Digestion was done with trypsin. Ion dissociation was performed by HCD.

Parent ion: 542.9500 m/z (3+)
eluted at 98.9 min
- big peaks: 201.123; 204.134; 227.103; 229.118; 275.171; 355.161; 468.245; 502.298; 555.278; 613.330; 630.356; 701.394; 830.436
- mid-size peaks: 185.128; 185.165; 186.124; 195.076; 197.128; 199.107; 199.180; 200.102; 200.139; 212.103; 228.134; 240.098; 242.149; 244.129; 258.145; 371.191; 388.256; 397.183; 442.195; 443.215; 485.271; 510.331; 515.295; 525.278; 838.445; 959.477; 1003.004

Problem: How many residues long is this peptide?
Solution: It contains 15 residues.

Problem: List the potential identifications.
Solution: {"ISPEQLEEAQNIAGK": "99%"}

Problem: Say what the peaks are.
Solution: 185.128 [internal IA]; 186.124 [y2-18]; 199.107 [internal PE-28]; 200.102 [internal AQ]; 200.139 [internal NI-28]; 201.123 [b2]; 204.134 [y2]; 227.103 [internal PE]; 228.134 [internal NI]; 242.149 [internal QL]; 258.145 [y3-17]; 275.171 [y3]; 355.161 [internal PEQ]; 371.191 [internal EQL]; 388.256 [y4]; 442.195 [internal SPEQ]; 443.215 [internal LEEA]; 468.245 [internal PEQL]; 485.271 [y5-17]; 502.298 [y5]; 555.278 [b5]; 613.330 [y6-17]; 630.356 [y6]; 701.394 [y7]; 830.436 [y8]; 959.477 [y9]

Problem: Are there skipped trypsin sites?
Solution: Zero missed sites.

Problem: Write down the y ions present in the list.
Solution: y2, y3, y4, y5, y6, y7, y8 and y9.

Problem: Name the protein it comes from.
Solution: Formate-dependent phosphoribosylglycinamide formyltransferase (purT, Q8KDJ0), residues 230 to 244.